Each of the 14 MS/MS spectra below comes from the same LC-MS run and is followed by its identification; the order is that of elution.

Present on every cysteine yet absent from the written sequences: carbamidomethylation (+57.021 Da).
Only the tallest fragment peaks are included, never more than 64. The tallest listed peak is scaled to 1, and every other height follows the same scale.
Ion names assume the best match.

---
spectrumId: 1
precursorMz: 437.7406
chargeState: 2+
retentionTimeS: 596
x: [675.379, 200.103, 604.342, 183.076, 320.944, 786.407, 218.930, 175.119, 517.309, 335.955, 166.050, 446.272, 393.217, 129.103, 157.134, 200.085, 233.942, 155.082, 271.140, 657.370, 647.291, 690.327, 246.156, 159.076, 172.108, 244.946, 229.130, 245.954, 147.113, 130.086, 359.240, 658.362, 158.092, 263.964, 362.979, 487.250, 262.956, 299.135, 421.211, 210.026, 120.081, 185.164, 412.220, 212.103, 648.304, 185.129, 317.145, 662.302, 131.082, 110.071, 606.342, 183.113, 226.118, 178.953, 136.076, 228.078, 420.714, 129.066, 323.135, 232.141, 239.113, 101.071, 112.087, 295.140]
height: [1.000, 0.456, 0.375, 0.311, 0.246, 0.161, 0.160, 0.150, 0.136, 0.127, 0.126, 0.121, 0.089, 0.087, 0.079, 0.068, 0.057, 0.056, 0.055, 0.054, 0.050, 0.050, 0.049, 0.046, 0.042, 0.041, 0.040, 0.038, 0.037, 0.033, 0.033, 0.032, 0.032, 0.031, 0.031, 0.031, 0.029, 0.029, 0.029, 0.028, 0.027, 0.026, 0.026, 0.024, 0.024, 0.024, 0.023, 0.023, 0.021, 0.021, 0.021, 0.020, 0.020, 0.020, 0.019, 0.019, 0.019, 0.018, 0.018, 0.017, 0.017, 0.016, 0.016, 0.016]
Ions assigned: 175.12 y1 +R; 246.16 y2 +A; 359.24 y3 +I; 446.27 y4 +S; 517.31 y5 +A; 604.34 y6 +S; 675.38 y7 +A; 200.10 b2 +AQ; 271.14 b3 +A; 158.09 y1-NH3; 229.13 y2-NH3; 657.37 y7-H2O; 786.41 y8-NH3; 393.22 y8-H2O 2+; 183.08 b2-NH3; 172.11 a2; 131.08 int(AS-CO); 157.13 int(IA-CO); 159.08 int(AS); 185.13 int(IA); 317.15 int(ASAS); 101.07 Imm-Q; 112.09 Imm-R-NH3
Peptide: AQASASIAR
Assignment confidence: very high, 99%

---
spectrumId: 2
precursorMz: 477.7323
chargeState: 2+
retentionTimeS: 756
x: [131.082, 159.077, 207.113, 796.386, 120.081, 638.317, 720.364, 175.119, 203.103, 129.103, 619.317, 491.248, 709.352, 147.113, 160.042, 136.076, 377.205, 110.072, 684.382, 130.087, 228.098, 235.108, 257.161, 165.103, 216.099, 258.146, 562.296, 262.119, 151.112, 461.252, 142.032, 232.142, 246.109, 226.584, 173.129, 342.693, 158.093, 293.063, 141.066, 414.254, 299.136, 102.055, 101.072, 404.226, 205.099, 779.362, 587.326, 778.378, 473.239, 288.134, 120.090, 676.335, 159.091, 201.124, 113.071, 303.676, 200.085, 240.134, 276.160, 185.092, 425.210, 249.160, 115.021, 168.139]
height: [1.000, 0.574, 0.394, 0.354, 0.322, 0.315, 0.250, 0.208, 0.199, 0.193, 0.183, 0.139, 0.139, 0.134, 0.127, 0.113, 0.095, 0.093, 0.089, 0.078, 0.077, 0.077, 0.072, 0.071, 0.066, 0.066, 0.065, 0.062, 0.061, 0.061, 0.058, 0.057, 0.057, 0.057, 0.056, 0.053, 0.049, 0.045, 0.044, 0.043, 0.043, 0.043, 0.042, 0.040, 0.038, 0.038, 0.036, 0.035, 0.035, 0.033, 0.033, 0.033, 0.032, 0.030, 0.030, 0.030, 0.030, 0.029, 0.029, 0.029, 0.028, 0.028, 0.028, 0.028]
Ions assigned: 147.11 y1 +K; 276.16 y2 +E; 377.21 y3 +T; 491.25 y4 +N; 638.32 y5 +F; 709.35 y6 +A; 796.39 y7 +S; 159.08 b2 +SA; 246.11 b3 +S; 129.10 y1-H2O; 130.09 y1-NH3; 258.15 y2-H2O; 473.24 y4-H2O; 778.38 y7-H2O; 779.36 y7-NH3; 425.21 y8-H2O 2+; 141.07 b2-H2O; 228.10 b3-H2O; 299.14 b4-H2O; 131.08 a2; 216.10 int(NT); 262.12 int(FN); 102.06 Imm-E; 120.08 Imm-F
Peptide: SASAFNTEK
Assignment confidence: very high, 99%

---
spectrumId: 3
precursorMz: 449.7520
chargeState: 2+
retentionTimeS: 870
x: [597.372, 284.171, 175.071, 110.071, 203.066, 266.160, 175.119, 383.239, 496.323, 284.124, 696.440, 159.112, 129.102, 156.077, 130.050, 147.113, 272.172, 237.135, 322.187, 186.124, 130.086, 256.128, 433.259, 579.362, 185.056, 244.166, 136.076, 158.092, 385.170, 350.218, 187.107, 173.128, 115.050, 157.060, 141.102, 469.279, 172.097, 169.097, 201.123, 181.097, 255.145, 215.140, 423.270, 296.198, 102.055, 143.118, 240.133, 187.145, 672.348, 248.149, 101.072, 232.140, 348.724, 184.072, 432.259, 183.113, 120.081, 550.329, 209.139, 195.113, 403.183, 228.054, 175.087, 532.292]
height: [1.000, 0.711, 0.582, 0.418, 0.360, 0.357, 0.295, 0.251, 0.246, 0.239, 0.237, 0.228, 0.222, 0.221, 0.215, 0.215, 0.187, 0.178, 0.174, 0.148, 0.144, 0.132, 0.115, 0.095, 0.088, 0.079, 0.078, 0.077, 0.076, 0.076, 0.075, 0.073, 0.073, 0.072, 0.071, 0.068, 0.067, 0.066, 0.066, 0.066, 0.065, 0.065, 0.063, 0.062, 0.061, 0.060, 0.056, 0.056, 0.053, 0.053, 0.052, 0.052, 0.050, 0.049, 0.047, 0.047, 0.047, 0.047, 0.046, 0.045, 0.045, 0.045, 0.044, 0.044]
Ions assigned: 147.11 y1 +K; 284.17 y2 +H; 383.24 y3 +V; 496.32 y4 +L; 597.37 y5 +T; 696.44 y6 +V; 348.72 y6 2+; 203.07 b2 +DS; 403.18 b4 +VT; 129.10 y1-H2O; 130.09 y1-NH3; 266.16 y2-H2O; 579.36 y5-H2O; 185.06 b2-H2O; 284.12 b3-H2O; 385.17 b4-H2O; 175.07 a2; 159.11 int(SV-CO); 169.10 int(SV-H2O); 173.13 int(VT-CO); 183.11 int(VT-H2O); 187.11 int(SV); 187.15 int(TL-CO); 201.12 int(VT); 209.14 int(VH-CO); 215.14 int(TL); 237.14 int(VH); 350.22 int(LVH); 110.07 Imm-H
Peptide: DSVTLVHK
Assignment confidence: very high, 99%

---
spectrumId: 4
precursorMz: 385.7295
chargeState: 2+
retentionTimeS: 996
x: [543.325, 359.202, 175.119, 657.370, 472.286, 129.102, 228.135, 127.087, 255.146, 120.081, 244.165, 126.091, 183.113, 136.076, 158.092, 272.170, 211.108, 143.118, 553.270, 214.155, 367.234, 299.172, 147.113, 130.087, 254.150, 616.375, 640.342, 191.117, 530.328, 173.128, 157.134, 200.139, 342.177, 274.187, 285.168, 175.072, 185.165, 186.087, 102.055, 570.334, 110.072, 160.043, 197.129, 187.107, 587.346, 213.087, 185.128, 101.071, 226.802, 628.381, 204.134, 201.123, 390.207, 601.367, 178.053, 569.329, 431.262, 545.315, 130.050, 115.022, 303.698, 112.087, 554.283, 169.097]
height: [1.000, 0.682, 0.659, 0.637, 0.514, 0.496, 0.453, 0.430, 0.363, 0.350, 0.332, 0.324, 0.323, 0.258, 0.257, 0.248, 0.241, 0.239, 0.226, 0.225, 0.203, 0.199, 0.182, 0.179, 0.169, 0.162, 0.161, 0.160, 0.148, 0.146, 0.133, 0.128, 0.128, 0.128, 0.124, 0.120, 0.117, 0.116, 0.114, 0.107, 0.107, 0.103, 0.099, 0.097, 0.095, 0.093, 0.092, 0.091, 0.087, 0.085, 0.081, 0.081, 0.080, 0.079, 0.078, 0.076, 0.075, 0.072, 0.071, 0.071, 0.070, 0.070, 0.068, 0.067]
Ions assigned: 175.12 y1 +R; 272.17 y2 +P; 359.20 y3 +S; 472.29 y4 +I; 543.33 y5 +A; 657.37 y6 +N; 228.14 b2 +LN; 299.17 b3 +A; 158.09 y1-NH3; 255.15 y2-NH3; 342.18 y3-NH3; 640.34 y6-NH3; 211.11 b2-NH3; 200.14 a2; 157.13 int(AI-CO); 173.13 int(IS-CO); 183.11 int(IS-H2O); 185.13 int(AI); 186.09 int(NA); 201.12 int(IS); 112.09 Imm-R-NH3
Peptide: LNAISPR
Assignment confidence: very high, 99%

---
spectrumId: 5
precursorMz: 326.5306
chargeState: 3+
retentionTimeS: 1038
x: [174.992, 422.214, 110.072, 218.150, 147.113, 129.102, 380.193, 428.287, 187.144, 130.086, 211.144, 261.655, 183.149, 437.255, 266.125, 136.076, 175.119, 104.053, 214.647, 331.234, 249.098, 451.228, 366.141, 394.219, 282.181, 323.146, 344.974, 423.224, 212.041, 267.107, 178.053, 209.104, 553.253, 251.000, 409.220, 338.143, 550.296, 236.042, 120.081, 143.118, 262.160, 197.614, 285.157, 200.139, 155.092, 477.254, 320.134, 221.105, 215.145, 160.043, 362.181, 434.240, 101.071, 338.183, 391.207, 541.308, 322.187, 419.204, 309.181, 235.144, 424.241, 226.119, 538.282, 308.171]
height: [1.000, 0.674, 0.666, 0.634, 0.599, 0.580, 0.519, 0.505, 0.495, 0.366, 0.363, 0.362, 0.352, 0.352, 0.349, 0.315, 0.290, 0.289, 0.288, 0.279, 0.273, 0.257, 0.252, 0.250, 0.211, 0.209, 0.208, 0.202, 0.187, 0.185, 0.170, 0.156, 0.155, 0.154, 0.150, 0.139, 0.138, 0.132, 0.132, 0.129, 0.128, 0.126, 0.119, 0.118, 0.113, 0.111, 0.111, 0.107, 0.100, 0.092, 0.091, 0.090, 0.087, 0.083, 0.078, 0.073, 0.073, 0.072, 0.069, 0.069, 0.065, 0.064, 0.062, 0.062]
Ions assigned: 147.11 y1 +K; 218.15 y2 +A; 331.23 y3 +L; 428.29 y4 +P; 214.65 y4 2+; 380.19 b3 +LEH; 451.23 b4 +A; 226.12 b4 2+; 550.30 b5 +V; 129.10 y1-H2O; 130.09 y1-NH3; 200.14 y2-H2O; 424.24 y8-NH3 2+; 362.18 b3-H2O; 282.18 int(PLA); 308.17 int(HAV); 320.13 int(EHA-H2O); 338.14 int(EHA); 110.07 Imm-H
Peptide: LEHAVPLAK
Assignment confidence: very high, 99%

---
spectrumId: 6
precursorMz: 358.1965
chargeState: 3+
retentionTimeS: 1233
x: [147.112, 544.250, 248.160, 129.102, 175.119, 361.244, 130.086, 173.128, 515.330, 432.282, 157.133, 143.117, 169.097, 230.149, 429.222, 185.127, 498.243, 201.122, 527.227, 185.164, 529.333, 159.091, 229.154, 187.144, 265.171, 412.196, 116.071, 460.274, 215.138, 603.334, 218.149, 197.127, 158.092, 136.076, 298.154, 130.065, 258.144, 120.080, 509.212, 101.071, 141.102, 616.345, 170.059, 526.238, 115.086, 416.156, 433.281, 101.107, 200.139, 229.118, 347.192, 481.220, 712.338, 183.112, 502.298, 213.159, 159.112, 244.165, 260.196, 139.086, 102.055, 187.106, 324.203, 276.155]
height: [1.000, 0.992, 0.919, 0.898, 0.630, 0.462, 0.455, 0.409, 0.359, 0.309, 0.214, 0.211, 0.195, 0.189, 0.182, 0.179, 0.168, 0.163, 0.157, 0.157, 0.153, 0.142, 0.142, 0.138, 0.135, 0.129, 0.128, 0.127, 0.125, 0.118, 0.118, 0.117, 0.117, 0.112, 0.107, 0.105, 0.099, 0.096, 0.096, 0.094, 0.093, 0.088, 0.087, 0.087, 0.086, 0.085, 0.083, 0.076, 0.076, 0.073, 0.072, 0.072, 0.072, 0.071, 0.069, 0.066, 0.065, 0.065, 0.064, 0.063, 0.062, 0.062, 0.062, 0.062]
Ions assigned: 147.11 y1 +K; 248.16 y2 +T; 361.24 y3 +I; 432.28 y4 +A; 529.33 y5 +P; 265.17 y5 2+; 158.09 b2 2+ +KW; 429.22 b3 +N; 544.25 b4 +D; 712.34 b6 +PA; 129.10 y1-H2O; 130.09 y1-NH3; 230.15 y2-H2O; 116.07 y2-NH3 2+; 298.15 b2-NH3; 412.20 b3-NH3; 526.24 b4-H2O; 527.23 b4-NH3; 101.11 a1; 141.10 int(PA-CO); 157.13 int(AI-CO); 169.10 int(PA); 185.13 int(AI); 187.14 int(IT-CO); 197.13 int(IT-H2O); 215.14 int(IT); 416.16 int(WND); 159.09 Imm-W
Peptide: KWNDPAITK
Assignment confidence: very high, 99%

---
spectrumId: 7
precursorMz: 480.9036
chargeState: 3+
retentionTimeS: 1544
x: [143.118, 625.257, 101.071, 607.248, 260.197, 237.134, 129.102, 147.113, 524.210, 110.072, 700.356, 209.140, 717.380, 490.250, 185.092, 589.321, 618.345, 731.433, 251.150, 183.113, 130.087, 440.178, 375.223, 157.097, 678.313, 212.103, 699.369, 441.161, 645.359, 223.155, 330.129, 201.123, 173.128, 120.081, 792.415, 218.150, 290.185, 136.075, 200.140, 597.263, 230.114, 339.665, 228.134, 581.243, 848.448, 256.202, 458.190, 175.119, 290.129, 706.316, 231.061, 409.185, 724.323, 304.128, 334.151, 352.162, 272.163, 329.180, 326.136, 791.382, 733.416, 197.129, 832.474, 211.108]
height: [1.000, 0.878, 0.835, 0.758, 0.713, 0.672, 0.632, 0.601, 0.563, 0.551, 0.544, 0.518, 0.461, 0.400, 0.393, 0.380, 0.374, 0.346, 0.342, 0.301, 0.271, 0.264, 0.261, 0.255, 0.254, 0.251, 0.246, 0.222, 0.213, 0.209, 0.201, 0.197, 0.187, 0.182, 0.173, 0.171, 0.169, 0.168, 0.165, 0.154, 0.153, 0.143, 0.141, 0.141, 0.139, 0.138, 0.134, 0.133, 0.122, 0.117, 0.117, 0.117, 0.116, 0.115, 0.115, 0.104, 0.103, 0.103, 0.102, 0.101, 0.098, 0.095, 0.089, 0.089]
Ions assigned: 147.11 y1 +K; 260.20 y2 +L; 375.22 y3 +D; 490.25 y4 +D; 589.32 y5 +V; 717.38 y6 +Q; 237.13 b2 +HV; 352.16 b3 +D; 409.19 b4 +G; 524.21 b5 +D; 625.26 b6 +T; 724.32 b7 +V; 129.10 y1-H2O; 130.09 y1-NH3; 699.37 y6-H2O; 700.36 y6-NH3; 334.15 b3-H2O; 607.25 b6-H2O; 304.13 b6-H2O 2+; 706.32 b7-H2O; 209.14 a2; 597.26 a6; 173.13 int(TV-CO); 183.11 int(TV-H2O); 200.14 int(VQ-CO); 201.12 int(TV); 228.13 int(VQ); 231.06 int(DD); 329.18 int(TVQ); 330.13 int(VDD); 458.19 int(QVDD); 101.07 Imm-Q; 110.07 Imm-H
Peptide: HVDGDTVQVDDLK
Assignment confidence: very high, 99%

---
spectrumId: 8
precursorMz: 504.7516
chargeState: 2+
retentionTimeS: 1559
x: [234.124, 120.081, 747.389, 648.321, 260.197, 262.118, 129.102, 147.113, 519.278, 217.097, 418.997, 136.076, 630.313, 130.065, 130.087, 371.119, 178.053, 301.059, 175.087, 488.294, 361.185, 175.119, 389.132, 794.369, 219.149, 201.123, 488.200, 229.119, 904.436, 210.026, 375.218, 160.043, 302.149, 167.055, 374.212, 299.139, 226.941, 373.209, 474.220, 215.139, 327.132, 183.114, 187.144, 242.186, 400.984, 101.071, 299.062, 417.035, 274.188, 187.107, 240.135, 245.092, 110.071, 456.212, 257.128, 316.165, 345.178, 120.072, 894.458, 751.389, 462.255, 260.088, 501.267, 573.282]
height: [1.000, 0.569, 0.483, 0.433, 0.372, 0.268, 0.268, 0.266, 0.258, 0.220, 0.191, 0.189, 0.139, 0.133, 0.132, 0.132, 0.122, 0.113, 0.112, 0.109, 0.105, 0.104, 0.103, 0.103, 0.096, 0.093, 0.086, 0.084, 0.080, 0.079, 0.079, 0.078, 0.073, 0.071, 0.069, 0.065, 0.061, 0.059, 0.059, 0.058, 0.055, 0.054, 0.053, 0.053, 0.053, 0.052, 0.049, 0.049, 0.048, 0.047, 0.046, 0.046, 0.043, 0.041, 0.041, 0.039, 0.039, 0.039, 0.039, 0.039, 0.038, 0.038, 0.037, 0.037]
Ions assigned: 147.11 y1 +K; 260.20 y2 +I; 462.26 y4 +SD; 519.28 y5 +G; 648.32 y6 +E; 747.39 y7 +V; 894.46 y8 +F; 262.12 b2 +NF; 361.19 b3 +V; 129.10 y1-H2O; 130.09 y1-NH3; 242.19 y2-H2O; 501.27 y5-H2O; 630.31 y6-H2O; 245.09 b2-NH3; 234.12 a2; 201.12 int(VE-CO); 229.12 int(VE); 260.09 int(GSD); 389.13 int(EGSD); 120.08 Imm-F
Peptide: NFVEGSDIK
Assignment confidence: very high, 99%

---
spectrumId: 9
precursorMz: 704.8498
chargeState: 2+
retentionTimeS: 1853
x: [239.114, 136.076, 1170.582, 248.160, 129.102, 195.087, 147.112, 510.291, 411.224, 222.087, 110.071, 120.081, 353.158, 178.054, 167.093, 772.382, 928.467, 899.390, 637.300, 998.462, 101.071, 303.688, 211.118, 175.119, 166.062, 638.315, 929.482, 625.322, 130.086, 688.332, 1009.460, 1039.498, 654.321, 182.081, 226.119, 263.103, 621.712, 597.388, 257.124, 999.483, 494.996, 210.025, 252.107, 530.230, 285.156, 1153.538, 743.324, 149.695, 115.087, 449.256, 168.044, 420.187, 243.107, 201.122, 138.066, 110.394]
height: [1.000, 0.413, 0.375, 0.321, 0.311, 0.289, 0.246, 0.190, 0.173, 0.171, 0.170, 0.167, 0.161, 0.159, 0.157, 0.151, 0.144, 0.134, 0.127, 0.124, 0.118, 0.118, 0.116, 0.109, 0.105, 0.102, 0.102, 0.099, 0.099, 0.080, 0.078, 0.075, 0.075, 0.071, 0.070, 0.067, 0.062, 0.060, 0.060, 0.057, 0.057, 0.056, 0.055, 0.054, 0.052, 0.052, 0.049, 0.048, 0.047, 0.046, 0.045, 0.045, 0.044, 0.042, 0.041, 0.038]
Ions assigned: 147.11 y1 +K; 248.16 y2 +T; 411.22 y3 +Y; 510.29 y4 +V; 625.32 y5 +D; 772.38 y6 +F; 928.47 y8 +GV; 1170.58 y10 +NQ; 654.32 y11 2+ +H; 239.11 b2 +TH; 353.16 b3 +N; 637.30 b6 +QGV; 899.39 b8 +FD; 998.46 b9 +V; 129.10 y1-H2O; 130.09 y1-NH3; 1039.50 y9-NH3; 1153.54 y10-NH3; 211.12 a2; 243.11 int(NQ); 252.11 int(HN); 263.10 int(FD); 285.16 int(QGV); 101.07 Imm-Q; 110.07 Imm-H; 120.08 Imm-F; 136.08 Imm-Y
Peptide: THNQGVFDVYTK
Assignment confidence: very high, 99%

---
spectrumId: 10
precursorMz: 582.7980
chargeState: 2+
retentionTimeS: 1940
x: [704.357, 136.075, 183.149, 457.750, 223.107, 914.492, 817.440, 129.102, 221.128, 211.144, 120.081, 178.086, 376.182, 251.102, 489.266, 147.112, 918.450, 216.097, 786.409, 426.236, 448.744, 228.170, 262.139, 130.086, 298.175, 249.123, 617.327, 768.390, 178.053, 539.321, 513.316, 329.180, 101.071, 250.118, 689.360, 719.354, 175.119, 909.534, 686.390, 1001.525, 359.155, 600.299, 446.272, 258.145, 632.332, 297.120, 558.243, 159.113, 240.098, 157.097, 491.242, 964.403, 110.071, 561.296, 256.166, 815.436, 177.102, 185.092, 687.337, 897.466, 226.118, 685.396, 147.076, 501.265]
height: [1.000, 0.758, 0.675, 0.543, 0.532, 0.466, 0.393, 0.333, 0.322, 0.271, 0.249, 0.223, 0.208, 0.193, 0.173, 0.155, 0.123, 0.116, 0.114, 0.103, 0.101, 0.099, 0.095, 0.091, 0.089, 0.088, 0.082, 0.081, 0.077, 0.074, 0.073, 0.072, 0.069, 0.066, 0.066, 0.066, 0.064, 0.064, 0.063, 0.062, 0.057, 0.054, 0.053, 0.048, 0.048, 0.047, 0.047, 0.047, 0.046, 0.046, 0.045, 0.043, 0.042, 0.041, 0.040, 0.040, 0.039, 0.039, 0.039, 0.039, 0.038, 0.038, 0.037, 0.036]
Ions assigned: 147.11 y1 +K; 262.14 y2 +D; 376.18 y3 +N; 489.27 y4 +I; 617.33 y5 +Q; 704.36 y6 +S; 817.44 y7 +L; 914.49 y8 +P; 457.75 y8 2+; 1001.53 y9 +S; 501.27 y9 2+; 251.10 b2 +YS; 129.10 y1-H2O; 130.09 y1-NH3; 359.16 y3-NH3; 600.30 y5-NH3; 897.47 y8-NH3; 448.74 y8-H2O 2+; 223.11 a2; 157.10 int(SP-CO); 183.15 int(PL-CO); 185.09 int(SP); 211.14 int(PL); 216.10 int(SQ); 298.18 int(SPL); 329.18 int(LSQ); 426.24 int(PLSQ); 539.32 int(PLSQI); 101.07 Imm-Q; 136.08 Imm-Y
Peptide: YSPLSQINDK
Assignment confidence: very high, 99%

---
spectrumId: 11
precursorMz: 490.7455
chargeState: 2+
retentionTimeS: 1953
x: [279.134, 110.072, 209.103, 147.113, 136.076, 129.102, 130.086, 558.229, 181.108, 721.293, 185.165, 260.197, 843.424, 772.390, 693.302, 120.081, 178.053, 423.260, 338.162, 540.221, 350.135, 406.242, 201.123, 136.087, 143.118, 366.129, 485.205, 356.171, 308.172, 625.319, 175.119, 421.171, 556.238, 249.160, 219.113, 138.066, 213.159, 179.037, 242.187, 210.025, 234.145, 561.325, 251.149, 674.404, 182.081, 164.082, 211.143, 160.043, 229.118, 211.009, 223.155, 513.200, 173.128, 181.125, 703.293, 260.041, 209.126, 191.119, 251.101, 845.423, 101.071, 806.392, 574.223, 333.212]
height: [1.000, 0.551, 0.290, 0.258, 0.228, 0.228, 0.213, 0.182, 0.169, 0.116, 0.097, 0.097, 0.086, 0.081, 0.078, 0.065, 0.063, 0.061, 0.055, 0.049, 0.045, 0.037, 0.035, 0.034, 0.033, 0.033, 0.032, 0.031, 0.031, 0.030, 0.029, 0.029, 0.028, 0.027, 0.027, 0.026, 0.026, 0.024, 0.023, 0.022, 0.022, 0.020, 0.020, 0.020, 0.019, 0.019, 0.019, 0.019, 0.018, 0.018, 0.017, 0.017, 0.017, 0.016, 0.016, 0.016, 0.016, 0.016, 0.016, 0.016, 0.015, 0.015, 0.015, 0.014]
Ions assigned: 147.11 y1 +K; 260.20 y2 +L; 423.26 y3 +Y; 625.32 y5 +SD; 772.39 y6 +F; 843.42 y7 +A; 209.10 b2 +HA; 356.17 b3 +F; 558.23 b5 +SD; 721.29 b6 +Y; 129.10 y1-H2O; 130.09 y1-NH3; 242.19 y2-H2O; 338.16 b3-H2O; 540.22 b5-H2O; 181.11 a2; 693.30 a6; 191.12 int(AF-CO); 219.11 int(AF); 350.14 int(FSD); 366.13 int(SDY); 421.17 int(AFSD); 513.20 int(FSDY); 110.07 Imm-H; 120.08 Imm-F; 136.08 Imm-Y
Peptide: HAFSDYLK
Assignment confidence: very high, 99%

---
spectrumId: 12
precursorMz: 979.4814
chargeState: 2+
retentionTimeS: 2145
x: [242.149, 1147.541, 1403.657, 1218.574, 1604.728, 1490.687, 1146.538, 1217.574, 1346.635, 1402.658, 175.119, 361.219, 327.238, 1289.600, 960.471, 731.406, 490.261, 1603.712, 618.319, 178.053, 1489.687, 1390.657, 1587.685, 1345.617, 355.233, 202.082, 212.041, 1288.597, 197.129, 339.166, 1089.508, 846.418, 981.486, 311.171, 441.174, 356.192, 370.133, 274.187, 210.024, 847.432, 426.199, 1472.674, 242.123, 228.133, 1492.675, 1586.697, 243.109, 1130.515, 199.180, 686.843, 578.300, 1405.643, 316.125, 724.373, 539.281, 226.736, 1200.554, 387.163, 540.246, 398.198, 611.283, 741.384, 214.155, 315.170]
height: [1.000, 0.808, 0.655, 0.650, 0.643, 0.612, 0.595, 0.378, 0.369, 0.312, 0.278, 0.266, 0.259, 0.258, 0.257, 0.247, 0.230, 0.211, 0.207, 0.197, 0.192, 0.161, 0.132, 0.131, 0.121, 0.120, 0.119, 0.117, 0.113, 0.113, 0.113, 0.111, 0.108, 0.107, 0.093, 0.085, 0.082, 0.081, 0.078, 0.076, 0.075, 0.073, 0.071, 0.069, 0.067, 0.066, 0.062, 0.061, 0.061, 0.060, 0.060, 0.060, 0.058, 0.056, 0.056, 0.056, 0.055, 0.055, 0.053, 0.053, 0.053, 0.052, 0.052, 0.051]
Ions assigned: 175.12 y1 +R; 274.19 y2 +V; 361.22 y3 +S; 490.26 y4 +E; 618.32 y5 +Q; 731.41 y6 +L; 960.47 y8 +ND; 1089.51 y9 +E; 1146.54 y10 +G; 1217.57 y11 +A; 1288.60 y12 +A; 1345.62 y13 +G; 1402.66 y14 +G; 1489.69 y15 +S; 1603.71 y16 +N; 242.15 b3 +AGL; 355.23 b4 +I; 741.38 b9; 1200.55 y11-NH3; 1472.67 y15-NH3; 1586.70 y16-NH3; 539.28 b6-NH3; 214.16 a3; 327.24 a4; 202.08 int(NS); 228.13 int(IN); 316.13 int(NSGG); 1147.54 y10 iso1
Peptide: AGLINSGGAAGENDLQESVR
Assignment confidence: very high, 99%

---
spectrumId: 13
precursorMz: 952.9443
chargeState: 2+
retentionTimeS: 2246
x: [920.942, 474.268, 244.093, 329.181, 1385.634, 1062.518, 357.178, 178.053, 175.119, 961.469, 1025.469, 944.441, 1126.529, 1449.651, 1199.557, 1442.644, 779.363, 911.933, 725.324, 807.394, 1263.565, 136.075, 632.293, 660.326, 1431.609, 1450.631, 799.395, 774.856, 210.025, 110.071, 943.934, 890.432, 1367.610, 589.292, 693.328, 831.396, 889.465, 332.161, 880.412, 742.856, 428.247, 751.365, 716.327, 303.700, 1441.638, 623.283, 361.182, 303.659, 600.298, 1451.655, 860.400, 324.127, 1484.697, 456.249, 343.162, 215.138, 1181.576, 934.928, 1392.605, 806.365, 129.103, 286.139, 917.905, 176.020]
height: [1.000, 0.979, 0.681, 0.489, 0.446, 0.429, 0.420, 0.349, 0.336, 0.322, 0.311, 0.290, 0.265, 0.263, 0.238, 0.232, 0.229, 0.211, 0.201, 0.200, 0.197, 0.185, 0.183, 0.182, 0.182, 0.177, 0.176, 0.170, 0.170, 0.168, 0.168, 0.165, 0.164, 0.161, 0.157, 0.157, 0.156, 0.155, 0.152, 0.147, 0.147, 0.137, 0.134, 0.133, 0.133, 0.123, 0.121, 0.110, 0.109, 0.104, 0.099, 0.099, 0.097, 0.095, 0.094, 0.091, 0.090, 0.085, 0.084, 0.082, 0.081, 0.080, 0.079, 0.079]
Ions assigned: 175.12 y1 +R; 361.18 y3 +GE; 474.27 y4 +I; 589.29 y5 +D; 660.33 y6 +A; 807.39 y7 +F; 1025.47 y9 +AM[Oxidation]; 1126.53 y10 +T; 1263.57 y11 +H; 632.29 y11 2+; 1392.61 y12 +E; 1449.65 y13 +G; 725.32 y13 2+; 774.86 y14 2+ +V; 831.40 y15 2+ +I; 244.09 b3 +AGD; 357.18 b4 +I; 456.25 b5 +V; 779.36 b8 +GEH; 880.41 b9 +T; 623.28 b12 2+ +AM[Oxidation]F; 1431.61 b14 +AD; 716.33 b14 2+; 890.43 y8-CH4SO; 961.47 y9-CH4SO; 1062.52 y10-CH4SO; 1385.63 y13-CH4SO; 693.33 y13-CH4SO 2+; 742.86 y14-CH4SO 2+; 799.40 y15-CH4SO 2+; 329.18 a4; 428.25 a5; 920.94 precursor-CH4SO 2+; 943.93 precursor-H2O 2+; 944.44 precursor-NH3 2+; 286.14 int(GDI); 324.13 int(GEH); 110.07 Imm-H
Peptide: AGDIVGEHTAM[Oxidation]FADIGER
Assignment confidence: very high, 99%

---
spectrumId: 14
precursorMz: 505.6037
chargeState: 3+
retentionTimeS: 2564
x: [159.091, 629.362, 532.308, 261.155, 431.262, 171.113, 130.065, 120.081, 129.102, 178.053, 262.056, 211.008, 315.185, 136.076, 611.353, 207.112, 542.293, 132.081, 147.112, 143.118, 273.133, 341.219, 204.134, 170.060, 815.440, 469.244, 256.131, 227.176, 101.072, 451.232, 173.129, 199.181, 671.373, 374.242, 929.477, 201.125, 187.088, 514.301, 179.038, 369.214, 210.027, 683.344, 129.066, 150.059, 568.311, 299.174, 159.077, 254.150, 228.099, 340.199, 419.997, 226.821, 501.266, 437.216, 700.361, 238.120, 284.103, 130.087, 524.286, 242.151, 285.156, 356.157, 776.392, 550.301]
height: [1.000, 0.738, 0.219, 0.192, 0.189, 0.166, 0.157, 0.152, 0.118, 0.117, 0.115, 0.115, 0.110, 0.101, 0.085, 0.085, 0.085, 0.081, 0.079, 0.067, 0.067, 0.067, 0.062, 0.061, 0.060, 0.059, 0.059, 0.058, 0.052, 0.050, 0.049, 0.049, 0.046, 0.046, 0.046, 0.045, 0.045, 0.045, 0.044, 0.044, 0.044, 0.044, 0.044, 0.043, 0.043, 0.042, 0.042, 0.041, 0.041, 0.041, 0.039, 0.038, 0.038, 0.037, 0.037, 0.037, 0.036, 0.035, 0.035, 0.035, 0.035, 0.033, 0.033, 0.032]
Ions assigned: 147.11 y1 +K; 204.13 y2 +G; 261.16 y3 +G; 374.24 y4 +L; 431.26 y5 +G; 532.31 y6 +T; 629.36 y7 +P; 315.19 y7 2+; 815.44 y8 +W; 929.48 y9 +N; 171.11 b2 +IG; 242.15 b3 +A; 299.17 b4 +G; 700.36 b8; 129.10 y1-H2O; 130.09 y1-NH3; 514.30 y6-H2O; 611.35 y7-H2O; 469.24 b6-H2O; 568.31 b7-H2O; 683.34 b8-NH3; 143.12 a2; 101.07 int(GA-CO); 129.07 int(GA); 159.08 int(TG); 173.13 int(TV-CO); 201.13 int(TV); 238.12 int(PTG-H2O); 256.13 int(PTG); 285.16 int(GLGG); 369.21 int(PTGL); 159.09 Imm-W
Peptide: IGAGSTVNWPTGLGGK
Assignment confidence: very high, 99%

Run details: Proteolytic enzyme: trypsin. These spectra were measured on Q Exactive.